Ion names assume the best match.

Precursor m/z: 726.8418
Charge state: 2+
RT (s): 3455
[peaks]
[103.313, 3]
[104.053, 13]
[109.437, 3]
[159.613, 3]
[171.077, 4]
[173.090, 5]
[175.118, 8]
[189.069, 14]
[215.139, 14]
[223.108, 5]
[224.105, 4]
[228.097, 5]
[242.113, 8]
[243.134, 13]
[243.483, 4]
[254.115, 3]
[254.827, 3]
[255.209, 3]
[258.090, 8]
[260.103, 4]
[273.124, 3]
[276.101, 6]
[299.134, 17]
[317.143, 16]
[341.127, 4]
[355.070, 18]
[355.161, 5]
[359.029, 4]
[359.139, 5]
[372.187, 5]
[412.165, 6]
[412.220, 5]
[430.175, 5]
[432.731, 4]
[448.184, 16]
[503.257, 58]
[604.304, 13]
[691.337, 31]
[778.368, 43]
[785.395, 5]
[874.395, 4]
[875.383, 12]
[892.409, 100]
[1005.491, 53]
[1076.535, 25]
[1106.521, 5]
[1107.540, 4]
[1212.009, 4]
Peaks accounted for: 104.053 [imm(M)], 173.090 [internal TA], 175.118 [y1], 189.069 [b2], 224.105 [internal PSG-18], 242.113 [internal PSG], 258.090 [b3-18], 276.101 [b3], 317.143 [internal GSTA], 359.139 [b4-18], 430.175 [b5-18], 448.184 [b5], 503.257 [y5], 604.304 [y6], 691.337 [y7], 778.368 [y8], 874.395 [y9-18], 875.383 [y9-17], 892.409 [y9], 1005.491 [y10], 1076.535 [y11]
Proposed peptide: MGSTALNSSTPSGSR - very high, 99%
Mods: none
Elemental formula: C56H97N19O24S
Intensity explained: 74%
Cleavages seen: 10 of 14
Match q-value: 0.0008
Precursor neutral mass: 1451.669 Da
Residues the ladder does not order: M1-G2, P11-S14

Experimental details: Recorded for this sample: organism: cyanobacterial consortium (Candidatus Phormidium alkaliphilum with heterotrophic bacteria); material: cell pellet; treatment: 13C-bicarbonate (2% 13C); setting: stirred photobioreactor, 16:8 h light:dark. For digestion, trypsin was used. Mass spectrometer Q Exactive, fragmentation HCD.